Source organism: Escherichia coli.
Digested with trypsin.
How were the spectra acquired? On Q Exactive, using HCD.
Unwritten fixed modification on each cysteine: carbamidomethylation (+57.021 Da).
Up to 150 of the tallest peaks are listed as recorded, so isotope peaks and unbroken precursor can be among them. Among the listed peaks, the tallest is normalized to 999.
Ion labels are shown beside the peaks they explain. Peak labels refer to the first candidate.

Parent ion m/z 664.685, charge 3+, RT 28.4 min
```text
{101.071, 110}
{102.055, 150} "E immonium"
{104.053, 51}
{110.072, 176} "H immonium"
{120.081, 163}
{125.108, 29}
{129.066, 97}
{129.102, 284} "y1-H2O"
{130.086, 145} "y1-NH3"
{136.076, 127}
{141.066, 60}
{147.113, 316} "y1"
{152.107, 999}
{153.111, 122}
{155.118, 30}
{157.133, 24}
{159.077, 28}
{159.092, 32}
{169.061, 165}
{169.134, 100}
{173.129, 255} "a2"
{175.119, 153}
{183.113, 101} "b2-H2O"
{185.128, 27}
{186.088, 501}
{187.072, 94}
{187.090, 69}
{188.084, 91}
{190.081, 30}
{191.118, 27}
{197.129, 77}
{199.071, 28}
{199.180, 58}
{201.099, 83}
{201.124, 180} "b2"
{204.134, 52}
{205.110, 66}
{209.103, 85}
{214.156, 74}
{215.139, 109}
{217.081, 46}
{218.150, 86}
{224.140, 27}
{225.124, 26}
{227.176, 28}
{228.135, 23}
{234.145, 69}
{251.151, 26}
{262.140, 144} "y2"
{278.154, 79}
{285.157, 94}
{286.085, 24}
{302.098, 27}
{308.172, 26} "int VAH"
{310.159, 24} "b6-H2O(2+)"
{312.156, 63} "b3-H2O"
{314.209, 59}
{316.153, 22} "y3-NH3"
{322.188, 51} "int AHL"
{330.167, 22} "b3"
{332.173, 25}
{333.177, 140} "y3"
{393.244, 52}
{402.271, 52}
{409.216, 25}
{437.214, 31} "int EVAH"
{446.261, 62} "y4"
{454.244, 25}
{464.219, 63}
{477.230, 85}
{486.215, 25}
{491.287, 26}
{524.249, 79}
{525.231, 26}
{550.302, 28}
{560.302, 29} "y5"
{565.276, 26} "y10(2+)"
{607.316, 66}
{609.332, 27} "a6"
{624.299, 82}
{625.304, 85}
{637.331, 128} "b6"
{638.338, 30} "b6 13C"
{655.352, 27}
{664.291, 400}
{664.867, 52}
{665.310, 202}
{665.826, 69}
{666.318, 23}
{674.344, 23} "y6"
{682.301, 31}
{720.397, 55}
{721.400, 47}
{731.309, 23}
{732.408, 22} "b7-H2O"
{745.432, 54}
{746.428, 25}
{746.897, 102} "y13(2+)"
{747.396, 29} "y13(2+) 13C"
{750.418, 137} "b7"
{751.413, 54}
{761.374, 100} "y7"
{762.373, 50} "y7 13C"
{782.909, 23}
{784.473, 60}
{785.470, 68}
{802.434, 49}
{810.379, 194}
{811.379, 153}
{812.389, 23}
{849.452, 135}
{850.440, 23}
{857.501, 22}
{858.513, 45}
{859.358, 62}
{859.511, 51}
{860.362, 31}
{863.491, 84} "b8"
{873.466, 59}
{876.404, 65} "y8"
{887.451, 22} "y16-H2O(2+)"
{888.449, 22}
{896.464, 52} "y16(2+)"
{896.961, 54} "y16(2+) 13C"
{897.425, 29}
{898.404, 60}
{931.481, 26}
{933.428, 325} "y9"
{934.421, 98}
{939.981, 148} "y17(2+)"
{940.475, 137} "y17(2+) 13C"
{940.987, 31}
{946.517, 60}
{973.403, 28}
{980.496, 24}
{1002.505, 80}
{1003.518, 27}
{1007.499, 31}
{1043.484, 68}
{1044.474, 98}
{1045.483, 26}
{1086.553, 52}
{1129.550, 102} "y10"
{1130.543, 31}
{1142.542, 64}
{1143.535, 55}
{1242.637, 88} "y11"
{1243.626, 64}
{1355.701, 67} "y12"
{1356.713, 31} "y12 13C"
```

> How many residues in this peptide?
18 residues long.

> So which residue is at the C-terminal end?
K (lysine).

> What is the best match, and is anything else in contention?
LSEVAHLLK(+68.03)GDSNNLADK (prob. 0.99)